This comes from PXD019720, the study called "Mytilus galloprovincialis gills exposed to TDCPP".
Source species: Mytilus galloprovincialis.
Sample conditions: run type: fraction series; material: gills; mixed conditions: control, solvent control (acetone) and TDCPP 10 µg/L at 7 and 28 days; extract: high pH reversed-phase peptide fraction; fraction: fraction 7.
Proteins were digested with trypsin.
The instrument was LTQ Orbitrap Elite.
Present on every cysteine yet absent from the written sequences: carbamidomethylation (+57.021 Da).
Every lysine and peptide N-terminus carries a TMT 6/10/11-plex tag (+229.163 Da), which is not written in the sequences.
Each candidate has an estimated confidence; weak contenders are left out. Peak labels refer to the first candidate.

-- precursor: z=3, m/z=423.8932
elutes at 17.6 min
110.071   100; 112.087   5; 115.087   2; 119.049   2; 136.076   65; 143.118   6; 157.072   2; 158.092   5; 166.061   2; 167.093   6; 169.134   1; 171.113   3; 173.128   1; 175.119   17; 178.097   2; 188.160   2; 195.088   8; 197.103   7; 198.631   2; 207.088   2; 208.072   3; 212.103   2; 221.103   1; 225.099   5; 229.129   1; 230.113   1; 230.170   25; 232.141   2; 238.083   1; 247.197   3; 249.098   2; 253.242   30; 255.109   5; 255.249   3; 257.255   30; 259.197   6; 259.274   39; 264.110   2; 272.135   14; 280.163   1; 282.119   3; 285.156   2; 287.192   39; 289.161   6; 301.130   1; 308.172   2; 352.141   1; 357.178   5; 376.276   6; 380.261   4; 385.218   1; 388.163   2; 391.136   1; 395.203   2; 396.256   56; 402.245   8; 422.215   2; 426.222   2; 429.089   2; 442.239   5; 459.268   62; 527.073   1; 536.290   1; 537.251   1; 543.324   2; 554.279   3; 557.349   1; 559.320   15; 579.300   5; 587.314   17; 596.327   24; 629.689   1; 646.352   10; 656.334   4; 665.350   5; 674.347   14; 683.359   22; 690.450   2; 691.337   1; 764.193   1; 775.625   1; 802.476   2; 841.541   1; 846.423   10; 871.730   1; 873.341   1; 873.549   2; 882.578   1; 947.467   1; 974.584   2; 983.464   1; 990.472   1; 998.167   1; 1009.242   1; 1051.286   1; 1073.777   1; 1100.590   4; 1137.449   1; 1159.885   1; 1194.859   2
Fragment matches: 110.071 [immonium H], 136.076 [immonium Y], 459.268 [y4], 396.256 [a2], 287.192 [b1], 230.170 [cleaved tag], 596.327 [y5], 683.359 [y6], 587.314 [b3], 175.119 [y1], 559.320 [a3], 272.135 [y2-NH3], 674.347 [b4], 646.352 [a4], 846.423 [y7], 195.088 [int(HG)], 402.245 [y3], 197.103 [int(SH-CO)], 289.161 [y2], 259.197 [a1], 167.093 [int(HG-CO)], 143.118 [int(GL-CO)], 225.099 [int(SH)], 665.350 [y6-H2O], 158.092 [y1-NH3], 442.239 [y4-NH3], 579.300 [y5-NH3], 112.087 [immonium R-NH3], 656.334 [b4-H2O], 282.119 [int(SHG)], 171.113 [int(GL)], 422.215 [int(HGLN)], 308.172 [int(HGL)], 264.110 [int(SHG-H2O)], 388.163 [int(HYS)], 207.088 [int(SH-H2O)], 395.203 [int(SHGL)], 285.156 [b3-H2O++], 385.218 [y3-NH3], 301.130 [int(HY)]
Candidate: GHYSHGLNR
Match probability: 0.99
Runners-up: none close
Modified residues: only the fixed ones
Chemical formula: C52[13C]4H85N18[15N]O15
Mass error: +0.0 ppm
Share of listed intensity explained: 74%
Backbone bonds with an ion: 8 of 8
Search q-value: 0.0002
Measured neutral mass: 1268.658 Da
Order not shown by the fragments: none
Probably co-isolated: RPVYGVTHQHNR (4+, m/z 423.99): 426.222 [y3], 554.279 [y4], 691.337 [y5], 802.476 [b5]